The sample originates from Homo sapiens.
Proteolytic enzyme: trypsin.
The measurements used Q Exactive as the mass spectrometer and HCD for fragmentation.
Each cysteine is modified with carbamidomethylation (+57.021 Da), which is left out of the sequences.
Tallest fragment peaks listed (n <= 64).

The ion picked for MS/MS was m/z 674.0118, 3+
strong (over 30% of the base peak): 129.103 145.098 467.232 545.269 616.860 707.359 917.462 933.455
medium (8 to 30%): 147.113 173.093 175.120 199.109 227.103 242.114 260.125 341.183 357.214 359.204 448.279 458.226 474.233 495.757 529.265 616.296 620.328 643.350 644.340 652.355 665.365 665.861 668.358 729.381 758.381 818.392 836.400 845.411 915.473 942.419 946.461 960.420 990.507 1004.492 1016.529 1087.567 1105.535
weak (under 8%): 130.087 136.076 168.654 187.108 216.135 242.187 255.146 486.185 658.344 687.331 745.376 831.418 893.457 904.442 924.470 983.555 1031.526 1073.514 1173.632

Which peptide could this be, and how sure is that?
TASVLSKDDVAPESGDTTVK - 99%

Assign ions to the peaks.
129.103 (y1-18), 130.087 (y1-17), 145.098 (a2), 147.113 (y1), 173.093 (b2), 187.108 (int SV), 199.109 (int PE-28), 216.135 (int SK), 227.103 (int PE), 242.114 (b3-18), 260.125 (b3), 341.183 (b4-18), 448.279 (y4), 458.226 (y9-18^2+), 467.232 (y9^2+), 486.185 (int PESGD), 620.328 (y6), 707.359 (y7), 818.392 (y8-18), 831.418 (y16^2+), 836.400 (y8), 917.462 (b9), 924.470 (y18^2+), 933.455 (y9), 1004.492 (y10), 1016.529 (b10), 1087.567 (b11)

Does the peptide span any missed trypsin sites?
The sequence shows 1: after K7.

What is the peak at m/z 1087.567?
The ion observed at m/z 1087.567 is b11. It represents the first 11 residues (TASVLSKDDVA), charge 1+.